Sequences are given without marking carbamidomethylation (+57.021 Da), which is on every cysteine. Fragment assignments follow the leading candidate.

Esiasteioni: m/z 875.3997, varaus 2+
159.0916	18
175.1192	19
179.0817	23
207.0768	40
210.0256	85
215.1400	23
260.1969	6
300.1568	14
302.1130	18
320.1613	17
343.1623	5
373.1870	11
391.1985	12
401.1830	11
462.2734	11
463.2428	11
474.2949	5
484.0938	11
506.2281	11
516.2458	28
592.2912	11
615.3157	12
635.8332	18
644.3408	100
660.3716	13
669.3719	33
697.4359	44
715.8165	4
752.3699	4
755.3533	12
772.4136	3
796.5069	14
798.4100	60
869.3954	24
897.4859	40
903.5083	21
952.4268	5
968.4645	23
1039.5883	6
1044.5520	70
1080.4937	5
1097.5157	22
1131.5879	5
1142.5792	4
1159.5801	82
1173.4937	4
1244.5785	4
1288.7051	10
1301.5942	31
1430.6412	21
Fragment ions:
- a1, 179.0817
- b1, 207.0768
- IEG internal, 300.1568
- b2, 320.1613
- EVN internal, 343.1623
- y3, 463.2428
- b4, 506.2281
- y4, 592.2912
- y11++, 715.8165
- y5, 755.3533
- y6, 869.3954
- y7, 968.4645
- y8-NH3, 1080.4937
- y8, 1097.5157
- y9, 1244.5785
- y10, 1301.5942
- y11, 1430.6412
Top hit: [Carbamyl]-YIEGFEVNYECRK
Reliability: strong
Calculated mass: 1748.7828 Da
Error: +1.2 ppm
Precursor neutral mass: 1748.785 Da
Residues the ladder does not order: C11-K13

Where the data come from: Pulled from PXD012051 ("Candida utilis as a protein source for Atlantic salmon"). The sample was sourced from Salmo salar. Sample details: material: blood plasma. Digestion of the proteins employed trypsin. Acquired on Q Exactive.